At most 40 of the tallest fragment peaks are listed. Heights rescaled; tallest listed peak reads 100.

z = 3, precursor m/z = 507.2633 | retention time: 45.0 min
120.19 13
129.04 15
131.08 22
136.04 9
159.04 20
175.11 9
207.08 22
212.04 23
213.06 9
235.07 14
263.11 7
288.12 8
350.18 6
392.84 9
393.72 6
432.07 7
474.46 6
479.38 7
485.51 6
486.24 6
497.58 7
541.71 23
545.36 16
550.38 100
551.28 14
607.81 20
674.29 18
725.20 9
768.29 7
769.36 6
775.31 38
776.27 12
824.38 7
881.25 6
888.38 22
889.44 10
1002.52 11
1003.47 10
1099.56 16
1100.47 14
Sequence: ASFDPNLTELREK (very high)
Mass error: +0.2 ppm
Bonds covered: 10 of 12
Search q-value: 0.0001
Fragment assignments:
120.19: imm. F
129.04: y1-H2O
131.08: a2
159.04: b2
288.12: b3-H2O
432.07: y3
479.38: b9-H2O^2
541.71: y9-NH3^2 or y9-H2O^2
545.36: y4
550.38: y9^2
607.81: y10^2
674.29: y5
725.20: y12^2
775.31: y6
776.27: y6 M+1
888.38: y7
889.44: y7 M+1
1002.52: y8
1099.56: y9

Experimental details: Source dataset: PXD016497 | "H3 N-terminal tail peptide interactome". The biological source of the sample is Xenopus laevis. Experimental condition: material: egg extract; extract: biotinylated H3.3 N-terminal tail peptide pull-down, streptavidin beads. Peptides were generated by digestion with trypsin. The mass spectrometer used was Orbitrap Fusion, with HCD as the fragmentation method. Fragment m/z values are accurate only to about 0.5.